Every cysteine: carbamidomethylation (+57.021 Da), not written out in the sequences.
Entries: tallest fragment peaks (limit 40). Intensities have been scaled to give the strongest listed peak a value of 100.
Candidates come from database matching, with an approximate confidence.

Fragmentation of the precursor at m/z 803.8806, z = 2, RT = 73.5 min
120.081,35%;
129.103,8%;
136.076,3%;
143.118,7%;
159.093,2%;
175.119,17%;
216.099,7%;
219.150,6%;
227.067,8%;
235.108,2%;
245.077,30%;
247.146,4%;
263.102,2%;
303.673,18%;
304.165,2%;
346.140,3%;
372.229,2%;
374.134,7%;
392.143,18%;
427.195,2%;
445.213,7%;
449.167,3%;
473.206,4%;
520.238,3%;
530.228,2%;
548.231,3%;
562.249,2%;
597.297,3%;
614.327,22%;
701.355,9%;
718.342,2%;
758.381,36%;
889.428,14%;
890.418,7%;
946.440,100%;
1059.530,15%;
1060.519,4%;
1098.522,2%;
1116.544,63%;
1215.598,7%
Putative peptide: EDFVGIGMGSPGAVDR, probability 0.99
PTMs: none; Calculated monoisotopic mass: 1605.7457 Da; Intensity explained: 86%; Cleavages seen: 10 of 15; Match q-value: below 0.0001; Neutral mass: 1605.747 Da
Identified fragments: y1 = 175.119 | y6 = 614.327 | y7 = 701.355 | y8 = 758.381 | y9 = 889.428 | y9^2 = 445.213 | y10 = 946.440 | y11 = 1059.530 | y12 = 1116.544 | y13 = 1215.598 | b2 = 245.077 | b3 = 392.143 | b5 = 548.231 | b7 = 718.342 | y6-17 = 597.297 | y12-18 = 1098.522 | b2-18 = 227.067 | b3-18 = 374.134 | b4-18 = 473.206 | b5-18 = 530.228 | a5 = 520.238 | int(FV-28) = 219.150 | int(DF-28) = 235.108 | int(FV) = 247.146 | int(DF) = 263.102 | int(FVG) = 304.165 | imm. F = 120.081

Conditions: The sample was prepared from Streptococcus mutans serotype C. Experimental condition: material: cytoplasmic membrane; medium: Terleckyj defined medium; genotype: wild type. The peptides come from proteins digested with trypsin. Mass spectrometer: Q Exactive HF.